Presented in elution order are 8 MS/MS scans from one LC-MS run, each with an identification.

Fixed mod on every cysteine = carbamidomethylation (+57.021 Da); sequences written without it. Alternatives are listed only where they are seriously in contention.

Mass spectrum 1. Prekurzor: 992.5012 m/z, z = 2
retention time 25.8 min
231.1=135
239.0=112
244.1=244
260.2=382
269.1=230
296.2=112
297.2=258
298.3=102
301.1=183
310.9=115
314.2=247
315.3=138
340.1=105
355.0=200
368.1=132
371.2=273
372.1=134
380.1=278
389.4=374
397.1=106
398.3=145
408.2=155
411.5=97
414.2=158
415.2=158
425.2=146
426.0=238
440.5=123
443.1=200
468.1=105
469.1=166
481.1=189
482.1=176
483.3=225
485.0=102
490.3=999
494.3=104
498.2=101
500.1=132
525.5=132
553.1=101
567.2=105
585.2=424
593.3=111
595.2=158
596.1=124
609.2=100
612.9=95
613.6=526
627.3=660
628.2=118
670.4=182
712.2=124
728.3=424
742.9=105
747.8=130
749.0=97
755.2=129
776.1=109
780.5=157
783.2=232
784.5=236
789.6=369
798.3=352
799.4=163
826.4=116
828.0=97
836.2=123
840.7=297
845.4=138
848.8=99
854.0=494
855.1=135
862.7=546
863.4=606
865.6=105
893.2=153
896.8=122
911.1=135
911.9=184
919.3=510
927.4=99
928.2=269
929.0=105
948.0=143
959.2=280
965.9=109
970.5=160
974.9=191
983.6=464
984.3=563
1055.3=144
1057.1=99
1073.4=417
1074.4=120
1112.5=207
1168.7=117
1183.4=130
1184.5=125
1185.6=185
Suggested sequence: KANEGLGLQNCATHTEIK
Confidence: confident
PTMs: only the fixed ones
Calculated monoisotopic mass: 1982.9844 Da
Intensity explained: 32%
Bond coverage: 12 of 17
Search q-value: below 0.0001
Organism: Bacillus subtilis
Order taken from the database: K1-N3, L8-Q9, N10-C11, I17-K18
Peak identities: y4 = 490.3; y5 = 627.3; b6 = 613.6; prec-H2O 2+ = 983.6; y6 = 728.3; y9 = 1073.4; y2 = 260.2; y3 = 389.4; b15 2+ = 798.3; b3-NH3 = 297.2; b3 = 314.2; b5-NH3 = 483.3; b4 = 443.1; b11 = 1185.6; b7 = 670.4; a4 = 415.2; b4-H2O = 425.2; b5 = 500.1; y9 isotope = 1074.4; y5 isotope = 628.2; b3-H2O = 296.2

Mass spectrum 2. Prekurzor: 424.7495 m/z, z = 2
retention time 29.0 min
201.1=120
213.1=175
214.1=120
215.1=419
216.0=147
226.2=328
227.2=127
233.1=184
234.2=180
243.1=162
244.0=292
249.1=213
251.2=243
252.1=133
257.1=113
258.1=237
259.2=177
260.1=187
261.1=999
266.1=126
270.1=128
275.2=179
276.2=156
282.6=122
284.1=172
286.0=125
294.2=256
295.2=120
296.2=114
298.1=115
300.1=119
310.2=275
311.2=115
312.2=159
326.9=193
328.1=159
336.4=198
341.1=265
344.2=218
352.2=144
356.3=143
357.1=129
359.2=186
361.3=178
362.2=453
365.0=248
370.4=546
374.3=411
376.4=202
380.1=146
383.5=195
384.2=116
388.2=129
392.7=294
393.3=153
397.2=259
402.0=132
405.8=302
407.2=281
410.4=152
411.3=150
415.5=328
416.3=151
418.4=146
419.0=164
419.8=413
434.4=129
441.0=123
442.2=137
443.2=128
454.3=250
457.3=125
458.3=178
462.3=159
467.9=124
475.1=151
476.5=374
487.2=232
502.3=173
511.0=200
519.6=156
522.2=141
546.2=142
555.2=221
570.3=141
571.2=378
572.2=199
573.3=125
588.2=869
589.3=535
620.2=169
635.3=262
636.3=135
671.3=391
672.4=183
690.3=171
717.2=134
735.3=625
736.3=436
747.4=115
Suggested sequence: IM(ox)TLLNK
Confidence: fairly confident
PTMs: oxidation on M2
Calculated monoisotopic mass: 847.4837 Da
Intensity explained: 22%
Bond coverage: 3 of 6
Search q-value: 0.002
Organism: Bacillus subtilis
Order taken from the database: M2-T3, L5-K7
Peak identities: y2 or b2 = 261.1; y5 or b5 = 588.2; y6 = 735.3; b3 = 362.2; y3 = 374.3; prec-H2O 2+ = 415.5; y4 = 487.2; b3-H2O = 344.2; a2 = 233.1; b2-H2O or y2-H2O = 243.1; b4 = 475.1; b5-H2O or y5-H2O = 570.3

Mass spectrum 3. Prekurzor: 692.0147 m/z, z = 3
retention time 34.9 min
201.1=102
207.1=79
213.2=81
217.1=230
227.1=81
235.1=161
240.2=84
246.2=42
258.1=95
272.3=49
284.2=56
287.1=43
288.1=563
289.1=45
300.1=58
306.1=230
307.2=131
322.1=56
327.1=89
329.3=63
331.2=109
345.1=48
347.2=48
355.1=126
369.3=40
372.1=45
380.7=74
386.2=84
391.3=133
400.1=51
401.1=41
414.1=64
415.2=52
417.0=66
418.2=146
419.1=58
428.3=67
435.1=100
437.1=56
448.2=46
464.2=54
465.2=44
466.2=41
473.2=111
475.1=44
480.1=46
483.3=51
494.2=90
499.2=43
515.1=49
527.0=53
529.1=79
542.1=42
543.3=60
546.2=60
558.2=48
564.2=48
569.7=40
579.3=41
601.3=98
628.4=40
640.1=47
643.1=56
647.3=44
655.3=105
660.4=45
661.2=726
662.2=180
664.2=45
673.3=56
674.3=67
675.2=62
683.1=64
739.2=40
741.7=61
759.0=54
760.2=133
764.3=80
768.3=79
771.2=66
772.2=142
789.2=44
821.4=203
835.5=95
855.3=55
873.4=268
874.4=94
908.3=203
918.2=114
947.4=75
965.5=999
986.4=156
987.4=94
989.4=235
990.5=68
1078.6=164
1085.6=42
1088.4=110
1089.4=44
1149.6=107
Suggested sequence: AFKPNDSILVAEQPEQCK
Confidence: confident
PTMs: only the fixed ones
Calculated monoisotopic mass: 2073.0201 Da
Intensity explained: 32%
Bond coverage: 12 of 17
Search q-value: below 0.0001
Organism: Bacillus subtilis
Order taken from the database: A1-K3, P4-N5, Q16-K18
Peak identities: y5 = 661.2; b8 = 873.4; y8 = 989.4; y5 isotope = 662.2; b9 = 986.4; y6-NH3 = 772.2; b7 = 760.2; y7 = 918.2; y9 = 1088.4; y5 2+ = 331.2; b6-H2O = 655.3; y3 = 435.1; y10 2+ = 601.3; b9 isotope = 987.4; b8 isotope = 874.4; b9 2+ = 494.2; y8 isotope = 990.5; y3-H2O = 417.0; b10 2+ = 543.3; b6 = 673.3; b3 = 347.2; b5 = 558.2; y4 = 564.2; y9 isotope = 1089.4; y6 = 789.2; b10 = 1085.6

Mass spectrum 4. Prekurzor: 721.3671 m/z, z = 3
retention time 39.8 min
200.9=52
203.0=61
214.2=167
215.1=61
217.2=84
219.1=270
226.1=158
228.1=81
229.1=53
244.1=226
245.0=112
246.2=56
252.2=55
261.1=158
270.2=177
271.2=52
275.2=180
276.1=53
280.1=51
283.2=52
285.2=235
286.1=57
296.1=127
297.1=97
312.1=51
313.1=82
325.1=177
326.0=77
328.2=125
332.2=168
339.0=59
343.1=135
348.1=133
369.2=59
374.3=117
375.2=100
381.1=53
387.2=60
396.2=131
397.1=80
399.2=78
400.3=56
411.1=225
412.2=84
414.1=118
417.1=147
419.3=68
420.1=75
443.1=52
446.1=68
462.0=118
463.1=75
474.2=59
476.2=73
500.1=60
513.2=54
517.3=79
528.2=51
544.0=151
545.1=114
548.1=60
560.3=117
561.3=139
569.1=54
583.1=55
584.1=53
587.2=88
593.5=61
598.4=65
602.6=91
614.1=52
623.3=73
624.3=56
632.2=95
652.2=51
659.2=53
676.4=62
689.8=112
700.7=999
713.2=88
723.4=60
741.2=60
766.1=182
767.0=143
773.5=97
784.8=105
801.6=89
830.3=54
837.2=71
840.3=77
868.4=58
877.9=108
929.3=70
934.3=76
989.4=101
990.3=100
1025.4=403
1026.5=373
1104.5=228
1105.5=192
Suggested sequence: SMENVAMPVVDSENVSVVKK
Confidence: confident
PTMs: none
Calculated monoisotopic mass: 2161.0759 Da
Intensity explained: 26%
Bond coverage: 11 of 19
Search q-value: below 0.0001
Organism: Bacillus subtilis
Order taken from the database: S1-M2, N4-V5, P8-V9, D11-E13, N14-V15, S16-V17
Peak identities: y13 2+ = 700.7; b2 = 219.1; y10 = 1104.5; y10 isotope = 1105.5; y14 2+ = 766.1; y2 = 275.2; b5 = 561.3; b3 = 348.1; y3 = 374.3; y5 = 560.3; y7 = 773.5; b6 = 632.2; y11 2+ = 602.6; y15 2+ = 801.6

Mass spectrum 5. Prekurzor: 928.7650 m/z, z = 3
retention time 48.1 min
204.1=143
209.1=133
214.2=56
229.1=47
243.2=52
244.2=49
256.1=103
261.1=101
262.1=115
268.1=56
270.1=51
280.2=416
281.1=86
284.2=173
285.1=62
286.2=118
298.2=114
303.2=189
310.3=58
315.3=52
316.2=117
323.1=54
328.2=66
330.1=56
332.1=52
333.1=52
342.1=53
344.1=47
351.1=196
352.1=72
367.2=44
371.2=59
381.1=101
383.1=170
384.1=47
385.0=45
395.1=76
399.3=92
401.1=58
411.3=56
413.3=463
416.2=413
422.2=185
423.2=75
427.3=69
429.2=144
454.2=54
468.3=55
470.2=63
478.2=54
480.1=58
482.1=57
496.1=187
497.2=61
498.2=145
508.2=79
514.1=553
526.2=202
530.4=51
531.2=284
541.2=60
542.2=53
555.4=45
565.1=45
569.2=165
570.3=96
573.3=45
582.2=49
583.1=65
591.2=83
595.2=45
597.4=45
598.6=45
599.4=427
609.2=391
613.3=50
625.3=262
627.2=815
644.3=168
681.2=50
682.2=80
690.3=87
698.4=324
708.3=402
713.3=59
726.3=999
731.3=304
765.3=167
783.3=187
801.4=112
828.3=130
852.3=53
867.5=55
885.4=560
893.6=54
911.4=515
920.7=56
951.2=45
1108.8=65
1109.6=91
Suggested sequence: AAHAAFPWVVTWDDHEVENNYANK
Confidence: fairly confident
PTMs: none
Calculated monoisotopic mass: 2783.2728 Da
Intensity explained: 19%
Bond coverage: 7 of 23
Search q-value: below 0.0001
Organism: Bacillus subtilis
Order taken from the database: A1-H3, P7-N19, N20-Y21, N23-K24
Peak identities: b19 3+ = 726.3; b3 = 280.2; y5 = 609.2; b4 = 351.1; b5 = 422.2; b6 = 569.2; b3-H2O = 262.1; y2 = 261.1; y5-H2O = 591.2; b4-H2O = 333.1; y3 = 332.1

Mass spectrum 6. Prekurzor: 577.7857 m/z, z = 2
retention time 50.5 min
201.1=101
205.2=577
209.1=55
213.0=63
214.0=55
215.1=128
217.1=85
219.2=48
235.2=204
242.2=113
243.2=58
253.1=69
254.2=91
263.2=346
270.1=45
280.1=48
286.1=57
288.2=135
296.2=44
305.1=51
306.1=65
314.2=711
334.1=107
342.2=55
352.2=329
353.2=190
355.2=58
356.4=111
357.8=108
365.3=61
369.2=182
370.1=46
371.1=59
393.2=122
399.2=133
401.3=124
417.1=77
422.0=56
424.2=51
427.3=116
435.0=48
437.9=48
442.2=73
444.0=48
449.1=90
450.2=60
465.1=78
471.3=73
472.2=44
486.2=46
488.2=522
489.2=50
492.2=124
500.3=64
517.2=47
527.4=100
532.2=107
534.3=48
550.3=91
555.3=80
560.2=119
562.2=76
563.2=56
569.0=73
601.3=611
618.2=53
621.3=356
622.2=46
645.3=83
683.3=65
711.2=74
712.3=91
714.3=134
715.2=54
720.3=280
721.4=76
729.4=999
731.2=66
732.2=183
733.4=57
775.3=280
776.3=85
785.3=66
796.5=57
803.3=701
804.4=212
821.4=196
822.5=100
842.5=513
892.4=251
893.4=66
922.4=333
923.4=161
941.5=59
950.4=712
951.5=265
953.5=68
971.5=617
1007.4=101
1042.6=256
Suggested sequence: RPDYISAFW
Confidence: confident
PTMs: none
Calculated monoisotopic mass: 1153.5556 Da
Intensity explained: 26%
Bond coverage: 7 of 8
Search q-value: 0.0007
Organism: Bacillus subtilis
Order taken from the database: R1-P2
Peak identities: b8 = 950.4; b7 = 803.3; y1 = 205.2; y2 = 352.2; b8 isotope = 951.5; b7 isotope = 804.4; b6 = 732.2; b3 = 369.2; b6-H2O = 714.3; y4-H2O = 492.2; b4 = 532.2; y2-H2O = 334.1; b2 = 254.2; b5 = 645.3; b7-H2O = 785.3; b6 isotope = 733.4; b6-H2O isotope = 715.2; b3 isotope = 370.1

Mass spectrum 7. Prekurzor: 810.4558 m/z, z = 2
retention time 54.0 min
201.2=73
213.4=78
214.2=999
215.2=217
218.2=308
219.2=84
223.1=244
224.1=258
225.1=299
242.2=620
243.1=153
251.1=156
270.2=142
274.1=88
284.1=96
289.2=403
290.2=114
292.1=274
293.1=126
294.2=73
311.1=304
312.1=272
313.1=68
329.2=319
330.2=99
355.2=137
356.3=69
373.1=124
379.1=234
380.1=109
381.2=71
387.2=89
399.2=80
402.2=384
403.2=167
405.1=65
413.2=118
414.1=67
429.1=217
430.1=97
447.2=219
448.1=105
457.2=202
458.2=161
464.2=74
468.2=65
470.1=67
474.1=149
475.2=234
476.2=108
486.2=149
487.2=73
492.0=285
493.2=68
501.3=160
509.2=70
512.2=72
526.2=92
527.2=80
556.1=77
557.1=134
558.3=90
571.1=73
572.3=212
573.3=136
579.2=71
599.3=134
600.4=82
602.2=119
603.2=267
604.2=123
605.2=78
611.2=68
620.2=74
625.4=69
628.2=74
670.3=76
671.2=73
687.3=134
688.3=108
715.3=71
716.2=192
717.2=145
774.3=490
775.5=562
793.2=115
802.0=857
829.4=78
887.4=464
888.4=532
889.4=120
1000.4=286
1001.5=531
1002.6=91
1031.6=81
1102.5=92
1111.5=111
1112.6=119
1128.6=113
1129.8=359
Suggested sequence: QLSYQLLSDAVLAAK
Confidence: confident
PTMs: none
Calculated monoisotopic mass: 1618.8930 Da
Intensity explained: 43%
Bond coverage: 12 of 14
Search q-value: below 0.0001
Organism: Bacillus subtilis
Order taken from the database: Q1-L2, A14-K15
Peak identities: a2 = 214.2; b2 = 242.2; y8 = 774.3; y9 = 887.4; y3 = 289.2; y4 = 402.2; b3 = 329.2; y2 = 218.2; b3-H2O = 311.1; b2-NH3 = 225.1; y10 = 1000.4; b4 or y10-H2O 2+ = 492.0; b5-NH3 = 603.2; b2-H2O = 224.1; b4-NH3 = 475.2; y6 = 572.3; b6-NH3 = 716.2; y5 = 501.3; b4-H2O = 474.1; y7 = 687.3; b5-NH3 isotope = 604.2; b5-H2O = 602.2; y11 = 1128.6; b10-NH3 = 1102.5; b7-NH3 = 829.4; y7-NH3 = 670.3; a4 = 464.2; b5 = 620.2; y2-NH3 = 201.2; b6-H2O = 715.3

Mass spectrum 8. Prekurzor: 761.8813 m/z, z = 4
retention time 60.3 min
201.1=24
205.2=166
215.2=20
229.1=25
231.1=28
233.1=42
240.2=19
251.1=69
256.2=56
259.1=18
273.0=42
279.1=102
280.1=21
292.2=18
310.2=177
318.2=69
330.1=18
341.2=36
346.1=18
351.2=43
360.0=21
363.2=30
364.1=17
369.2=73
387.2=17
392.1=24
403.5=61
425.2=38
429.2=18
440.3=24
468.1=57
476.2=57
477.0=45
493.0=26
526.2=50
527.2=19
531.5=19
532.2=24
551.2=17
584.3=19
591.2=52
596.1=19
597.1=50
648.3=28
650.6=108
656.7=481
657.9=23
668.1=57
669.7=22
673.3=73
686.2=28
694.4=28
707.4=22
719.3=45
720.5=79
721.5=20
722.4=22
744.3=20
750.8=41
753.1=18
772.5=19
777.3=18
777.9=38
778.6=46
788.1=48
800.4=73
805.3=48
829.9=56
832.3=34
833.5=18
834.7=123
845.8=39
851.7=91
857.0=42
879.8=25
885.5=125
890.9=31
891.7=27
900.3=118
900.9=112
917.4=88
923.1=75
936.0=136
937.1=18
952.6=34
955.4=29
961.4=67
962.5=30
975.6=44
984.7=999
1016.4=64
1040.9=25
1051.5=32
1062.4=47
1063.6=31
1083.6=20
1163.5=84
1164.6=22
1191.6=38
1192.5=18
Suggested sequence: YDLTEEEKQQILDTFETEIKDISTR
Confidence: confident
PTMs: none
Calculated monoisotopic mass: 3043.4874 Da
Intensity explained: 15%
Bond coverage: 9 of 24
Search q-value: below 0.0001
Organism: Bacillus subtilis
Order taken from the database: Y1-D2, E5-I11, T14-F15, E16-I19, K20-I22, S23-R25
Peak identities: y22 3+ = 885.5; y14 2+ = 834.7; b2 = 279.1; y21 3+ = 851.7; b19 2+ = 1163.5; y12 2+ = 720.5; a2 = 251.1; y6 = 719.3; y10 = 1191.6; y13 2+ = 777.9; y3 = 363.2; b3 = 392.1; y10 isotope = 1192.5

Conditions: Organism(s): Bacillus subtilis subsp. subtilis NCIB 3610 = ATCC 6051 = DSM 10. Cell pellets lysed in 6 M guanidine HCl with heating, methanol precipitation, reduction/alkylation (TCEP/CAA) in urea, overnight trypsin digestion, Strata-X desalting; peptides analysed by nanoLC-MS/MS on Orbitrap instruments. Sample details: strain: NCIB 3610; material: pellicle biofilm cells; time: 28 h. Proteins were proteolysed with trypsin. Acquired with HCD fragmentation. The fragment scans are low resolution (about ±0.5 m/z).